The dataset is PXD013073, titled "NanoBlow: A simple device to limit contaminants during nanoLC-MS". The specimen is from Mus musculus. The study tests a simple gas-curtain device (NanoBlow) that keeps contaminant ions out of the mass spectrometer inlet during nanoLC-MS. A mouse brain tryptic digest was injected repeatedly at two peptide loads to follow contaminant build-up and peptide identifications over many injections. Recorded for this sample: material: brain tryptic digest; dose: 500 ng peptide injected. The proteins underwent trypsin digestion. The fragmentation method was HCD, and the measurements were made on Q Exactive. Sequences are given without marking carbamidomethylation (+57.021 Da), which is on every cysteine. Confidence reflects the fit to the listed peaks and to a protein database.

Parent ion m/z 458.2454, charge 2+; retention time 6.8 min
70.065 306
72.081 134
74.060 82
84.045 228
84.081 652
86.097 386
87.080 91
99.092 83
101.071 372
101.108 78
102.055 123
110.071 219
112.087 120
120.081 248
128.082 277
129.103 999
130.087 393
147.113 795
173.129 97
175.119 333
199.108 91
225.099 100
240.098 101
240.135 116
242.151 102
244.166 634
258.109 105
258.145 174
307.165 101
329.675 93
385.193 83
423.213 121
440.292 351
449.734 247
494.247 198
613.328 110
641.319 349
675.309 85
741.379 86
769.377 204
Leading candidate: RHEAFQK
Confidence in the match: 98%
PTMs: none
Molecular formula: C40H62N14O11
Precursor mass error: +4.4 ppm
Share of listed intensity explained: 61%
Organism: Mus musculus
Neutral mass: 914.476 Da
Peak labels:
70.065 306 unassigned
72.081 134 unassigned
74.060 82 unassigned
84.045 228 imm(E-H2O)
84.081 652 imm(K-NH3)
86.097 386 unassigned
87.080 91 unassigned
99.092 83 unassigned
101.071 372 imm(Q)
101.108 78 imm(K)
102.055 123 imm(E)
110.071 219 imm(H)
112.087 120 imm(R-NH3)
120.081 248 imm(F)
128.082 277 unassigned
129.103 999 y1-H2O
130.087 393 y1-NH3
147.113 795 y1
173.129 97 unassigned
175.119 333 unassigned
199.108 91 unassigned
225.099 100 unassigned
240.098 101 unassigned
240.135 116 unassigned
242.151 102 unassigned
244.166 634 unassigned
258.109 105 unassigned
258.145 174 y2-NH3
307.165 101 unassigned
329.675 93 unassigned
385.193 83 b6^2
423.213 121 b3
440.292 351 unassigned
449.734 247 prec-NH3^2
494.247 198 b4
613.328 110 a5
641.319 349 b5
675.309 85 unassigned
741.379 86 a6
769.377 204 b6